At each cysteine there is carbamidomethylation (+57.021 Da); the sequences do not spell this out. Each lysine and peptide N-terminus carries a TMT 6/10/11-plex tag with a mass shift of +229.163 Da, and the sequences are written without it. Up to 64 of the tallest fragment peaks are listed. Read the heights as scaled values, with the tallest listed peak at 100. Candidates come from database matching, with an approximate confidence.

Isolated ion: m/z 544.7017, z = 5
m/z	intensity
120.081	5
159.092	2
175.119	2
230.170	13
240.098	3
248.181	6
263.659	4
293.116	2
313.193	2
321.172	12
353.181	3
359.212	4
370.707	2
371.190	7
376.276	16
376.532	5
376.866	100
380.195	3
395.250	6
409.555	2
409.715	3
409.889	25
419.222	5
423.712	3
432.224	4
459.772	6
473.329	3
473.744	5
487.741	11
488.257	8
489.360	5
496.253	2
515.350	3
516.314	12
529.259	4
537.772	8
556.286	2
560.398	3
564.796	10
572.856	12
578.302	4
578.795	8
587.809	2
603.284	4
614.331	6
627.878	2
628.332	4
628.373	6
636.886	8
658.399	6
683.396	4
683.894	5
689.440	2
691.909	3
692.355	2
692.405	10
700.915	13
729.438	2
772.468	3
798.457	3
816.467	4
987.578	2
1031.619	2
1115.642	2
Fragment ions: imm W (159.09), cleaved tag (230.17), b1 (359.21), b4-H2O(2+) (371.19), y1 (376.28), b4(2+) (380.20), y4(2+) (395.25), b5(2+) (423.71), y5(2+) (459.77), b6(2+) (487.74), b2 (488.26), y2-NH3 (515.35), y6(2+) (516.31), y7(2+) (572.86), b3 (603.28), y8-H2O(2+) (627.88), y8-NH3(2+) (628.37), y8(2+) (636.89), y9-H2O(2+) (691.91), y9-NH3(2+) (692.41), y9(2+) (700.92), y4-NH3 (772.47), y6 (1031.62)
Candidate: EEDRSQM[+15.9949]VVQQLLEAWRK
Confidence: probable, 90%
PTMs: oxidation on M7; Monoisotopic mass: 2718.4529 Da; Precursor mass error: +7.1 ppm; Explained intensity: 35%; Backbone bonds with an ion: 13 of 17; Source protein: ATP-binding cassette sub-family C member 3 (ABCC3, O15438); Position in protein: 245-262; Organism: Homo sapiens; Neutral mass: 2718.472 Da; Residues whose order the peaks leave open: M7-V9, A15-R17

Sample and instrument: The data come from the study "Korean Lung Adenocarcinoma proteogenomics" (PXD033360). The specimen is from Homo sapiens. Conditions of this sample: material: lung tissue; clinical group: never-smoker lung adenocarcinoma without EGFR or ALK alteration; extract: tryptic peptides, high-pH reversed-phase fraction, global proteome; fraction: 13. Proteolysis: trypsin. Fragment spectra were generated by HCD and measured on Q Exactive.